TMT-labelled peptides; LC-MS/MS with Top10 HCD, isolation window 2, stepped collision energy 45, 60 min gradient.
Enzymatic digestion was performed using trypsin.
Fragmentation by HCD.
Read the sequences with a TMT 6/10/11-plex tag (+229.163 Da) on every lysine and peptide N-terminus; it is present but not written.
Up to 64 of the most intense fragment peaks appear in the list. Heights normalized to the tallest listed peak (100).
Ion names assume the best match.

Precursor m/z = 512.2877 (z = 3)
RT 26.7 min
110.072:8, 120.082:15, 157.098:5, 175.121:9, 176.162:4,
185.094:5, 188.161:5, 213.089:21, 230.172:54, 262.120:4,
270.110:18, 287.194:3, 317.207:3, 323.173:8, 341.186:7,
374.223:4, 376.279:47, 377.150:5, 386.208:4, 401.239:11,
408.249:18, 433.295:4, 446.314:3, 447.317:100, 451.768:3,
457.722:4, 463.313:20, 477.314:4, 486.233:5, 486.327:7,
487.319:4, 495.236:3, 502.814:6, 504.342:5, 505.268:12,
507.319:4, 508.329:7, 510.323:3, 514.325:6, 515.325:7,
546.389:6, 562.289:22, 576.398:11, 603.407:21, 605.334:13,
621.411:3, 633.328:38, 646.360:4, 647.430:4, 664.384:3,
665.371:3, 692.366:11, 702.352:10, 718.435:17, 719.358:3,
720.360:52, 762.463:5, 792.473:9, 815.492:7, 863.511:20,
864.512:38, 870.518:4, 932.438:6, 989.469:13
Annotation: y2 (447.32), whole tag (230.17), b6 (720.36), y1 (376.28), b5 (633.33), b4 (562.29), y4 (603.41), int. PD (213.09), int. PDG (270.11), y6(2+) (408.25), y5 (718.44), b9 (989.47), a5 (605.33), b3 (505.27), a6 (692.37), b6-H2O (702.35), y6 (815.49), y3 (546.39), b8 (932.44), int. SP (185.09), int. GV (157.10), b2 (374.22), b1 (317.21), y7(2+) (451.77)
Possible sequences:
#1 SGMGASPDGVAK, 99%
Calculated monoisotopic mass: 1533.8227 Da; Bond coverage: 11 of 11; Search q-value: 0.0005; Neutral mass: 1533.841 Da